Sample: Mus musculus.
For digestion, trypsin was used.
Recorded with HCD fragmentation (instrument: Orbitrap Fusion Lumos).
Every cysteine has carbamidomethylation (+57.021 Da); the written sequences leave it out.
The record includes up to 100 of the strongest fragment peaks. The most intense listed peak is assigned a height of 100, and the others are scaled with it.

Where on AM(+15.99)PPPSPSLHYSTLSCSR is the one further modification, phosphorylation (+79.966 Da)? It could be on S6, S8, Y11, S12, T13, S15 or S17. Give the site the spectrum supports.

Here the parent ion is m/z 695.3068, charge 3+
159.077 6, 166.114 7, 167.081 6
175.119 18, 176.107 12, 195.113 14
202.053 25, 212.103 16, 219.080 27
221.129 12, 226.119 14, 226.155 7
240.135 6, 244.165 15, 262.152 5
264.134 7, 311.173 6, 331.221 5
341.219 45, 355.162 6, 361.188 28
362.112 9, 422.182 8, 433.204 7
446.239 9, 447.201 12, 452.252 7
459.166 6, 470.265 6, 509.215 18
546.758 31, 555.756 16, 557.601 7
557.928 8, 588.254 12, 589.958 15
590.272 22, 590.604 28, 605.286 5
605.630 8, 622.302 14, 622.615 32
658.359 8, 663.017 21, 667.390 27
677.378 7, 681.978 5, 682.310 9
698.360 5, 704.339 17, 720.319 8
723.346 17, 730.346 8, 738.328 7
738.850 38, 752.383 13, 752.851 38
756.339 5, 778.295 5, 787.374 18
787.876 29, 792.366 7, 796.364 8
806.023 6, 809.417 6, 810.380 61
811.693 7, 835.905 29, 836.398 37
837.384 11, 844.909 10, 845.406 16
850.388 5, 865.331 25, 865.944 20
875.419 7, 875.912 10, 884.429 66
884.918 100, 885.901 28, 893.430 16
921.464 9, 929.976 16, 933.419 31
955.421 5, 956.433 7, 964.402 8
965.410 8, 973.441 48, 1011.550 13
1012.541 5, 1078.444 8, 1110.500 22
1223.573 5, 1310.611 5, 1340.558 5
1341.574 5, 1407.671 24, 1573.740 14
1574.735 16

Result: site S6, AM(+15.99)PPPS(+79.97)PSLHYSTLSCSR. Take y12^2+ at 704.339, y11 at 1310.611 and y12 at 1407.671: this evidence fits S6 and not S8. When tested against y8 at 973.441, y9 at 1110.500 and y12 at 1407.671, the placement at S6 holds and the placement at Y11 does not. What is seen for y7 at 810.380, y8 at 973.441 and y12 at 1407.671 fits S6 and does not fit S12.

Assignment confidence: firm
Labelled peaks:
y1	175.119
y2	262.152
y3	422.182
y4	509.215
y5	622.302
y6	723.346
y7	810.380
y8	973.441
y9	1110.500
y9^2+	555.756
y11	1310.611
y12	1407.671
y12^2+	704.339
y16^2+	933.419
y16^3+	622.615
b2	219.080
y7-H2O	792.366
y13-H3PO4^2+	738.850
y14-H3PO4	1573.740
y14-H3PO4^2+	787.374
y15-H3PO4^2+	835.905
y16-H3PO4^2+	884.429
b5-CH4SO	446.239
PPS(+79.97) internal	362.112
PPPS(+79.97) internal	459.166
y14-H3PO4^2+ isotope	787.876
y14-H3PO4 isotope	1574.735